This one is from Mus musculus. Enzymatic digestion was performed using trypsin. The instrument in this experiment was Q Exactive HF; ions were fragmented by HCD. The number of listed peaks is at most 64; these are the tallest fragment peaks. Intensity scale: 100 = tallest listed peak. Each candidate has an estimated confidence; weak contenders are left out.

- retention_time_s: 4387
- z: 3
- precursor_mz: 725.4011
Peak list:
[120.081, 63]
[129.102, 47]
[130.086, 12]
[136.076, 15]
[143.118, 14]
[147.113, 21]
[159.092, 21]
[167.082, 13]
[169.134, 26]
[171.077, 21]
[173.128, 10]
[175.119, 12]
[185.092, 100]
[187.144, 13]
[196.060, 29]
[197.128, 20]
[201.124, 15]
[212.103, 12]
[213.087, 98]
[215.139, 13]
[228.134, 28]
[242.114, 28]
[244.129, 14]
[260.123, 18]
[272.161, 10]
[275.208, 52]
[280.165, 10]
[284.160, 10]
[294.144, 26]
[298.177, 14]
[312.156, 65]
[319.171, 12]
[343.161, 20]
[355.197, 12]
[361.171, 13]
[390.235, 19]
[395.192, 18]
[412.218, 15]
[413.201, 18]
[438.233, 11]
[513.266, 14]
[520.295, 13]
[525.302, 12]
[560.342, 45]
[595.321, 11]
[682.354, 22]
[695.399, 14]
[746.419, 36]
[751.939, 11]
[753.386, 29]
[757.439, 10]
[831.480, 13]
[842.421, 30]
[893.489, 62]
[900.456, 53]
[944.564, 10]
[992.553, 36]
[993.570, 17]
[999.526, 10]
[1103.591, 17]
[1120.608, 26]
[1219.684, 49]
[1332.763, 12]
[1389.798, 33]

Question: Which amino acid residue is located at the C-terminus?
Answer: Residue: lysine (K).

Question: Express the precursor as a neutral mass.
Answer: 2173.181 Da; that is (m/z − 1.00728) times 3.

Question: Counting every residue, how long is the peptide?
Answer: A total of 20 residues.

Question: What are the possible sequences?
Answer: DPVTSATLGIVQVFWGLDKK (99%)

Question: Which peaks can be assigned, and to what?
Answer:
* 120.081 = imm. F
* 129.102 = y1-H2O
* 130.086 = y1-NH3
* 147.113 = y1
* 159.092 = imm. W
* 169.134 = internal PV-CO
* 173.128 = internal VT-CO
* 185.092 = a2
* 187.144 = internal TL-CO
* 197.128 = internal PV
* 201.124 = internal VT
* 213.087 = b2
* 215.139 = internal TL
* 228.134 = internal VQ
* 242.114 = internal TSA-H2O
* 244.129 = internal DK
* 260.123 = internal TSA
* 272.161 = y5-NH3++
* 275.208 = y2
* 280.165 = internal PVT-H2O
* 284.160 = a3
* 294.144 = b3-H2O
* 298.177 = internal PVT
* 312.156 = b3
* 361.171 = internal TSAT
* 390.235 = y3
* 395.192 = b4-H2O
* 413.201 = b4
* 560.342 = y5
* 695.399 = y12++
* 746.419 = y6
* 751.939 = y13++
* 842.421 = b9
* 893.489 = y7
* 992.553 = y8
* 1103.591 = y9-NH3
* 1120.608 = y9
* 1219.684 = y10
* 1332.763 = y11
* 1389.798 = y12